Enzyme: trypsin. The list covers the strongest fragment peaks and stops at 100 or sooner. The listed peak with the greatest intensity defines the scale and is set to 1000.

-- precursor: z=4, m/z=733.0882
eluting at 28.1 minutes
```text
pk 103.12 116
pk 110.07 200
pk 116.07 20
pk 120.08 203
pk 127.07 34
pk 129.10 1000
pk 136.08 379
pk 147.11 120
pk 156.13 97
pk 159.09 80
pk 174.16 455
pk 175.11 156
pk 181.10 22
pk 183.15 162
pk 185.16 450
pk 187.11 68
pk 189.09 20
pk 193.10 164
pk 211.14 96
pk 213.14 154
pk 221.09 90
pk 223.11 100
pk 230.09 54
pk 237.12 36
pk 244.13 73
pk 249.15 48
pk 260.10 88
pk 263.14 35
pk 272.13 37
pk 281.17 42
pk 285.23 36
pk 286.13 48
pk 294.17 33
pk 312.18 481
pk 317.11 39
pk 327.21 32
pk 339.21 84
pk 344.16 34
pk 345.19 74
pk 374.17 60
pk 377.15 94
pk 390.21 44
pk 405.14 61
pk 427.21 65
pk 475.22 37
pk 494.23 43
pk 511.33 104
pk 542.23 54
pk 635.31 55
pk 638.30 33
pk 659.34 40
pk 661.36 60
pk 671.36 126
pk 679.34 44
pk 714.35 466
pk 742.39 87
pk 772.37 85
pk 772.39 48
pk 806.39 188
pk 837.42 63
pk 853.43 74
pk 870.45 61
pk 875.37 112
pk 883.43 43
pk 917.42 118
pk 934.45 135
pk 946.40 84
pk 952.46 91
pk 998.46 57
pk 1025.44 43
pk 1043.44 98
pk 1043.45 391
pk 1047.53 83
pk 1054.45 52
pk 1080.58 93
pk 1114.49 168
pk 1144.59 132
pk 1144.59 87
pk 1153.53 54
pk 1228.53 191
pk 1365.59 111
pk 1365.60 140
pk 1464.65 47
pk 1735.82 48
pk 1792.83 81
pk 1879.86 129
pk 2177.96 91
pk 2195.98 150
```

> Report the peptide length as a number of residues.
28 residues in total.

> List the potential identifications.
VIGDSYVSNDSGTGIVHNAPAFGEDDHR (prob. 99%)

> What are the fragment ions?
y2 +HR at 312.18 | y3 +D at 427.21 | y4 +D at 542.23 | y7 +FGE at 875.37 | y8 +A at 946.40 | y9 +P at 1043.45 | y10 +A at 1114.49 | y11 +N at 1228.53 | y12 +H at 1365.60 | y13 +V at 1464.65 | y16 +TGI at 1735.82 | y17 +G at 1792.83 | y18 +S at 1879.86 | y21 +SND at 2195.98 | y9-H2O at 1025.44 | y21-H2O at 2177.96 | SND internal at 317.11 | Imm-H at 110.07 | Imm-F at 120.08 | Imm-Y at 136.08

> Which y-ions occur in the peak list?
y2, y3, y4, y7, y8, y9, y10, y11, y12, y13, y16, y17, y18 and y21.

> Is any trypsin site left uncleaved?
No.

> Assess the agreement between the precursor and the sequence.
Calculated m/z: 733.0891; error: -1.3 ppm.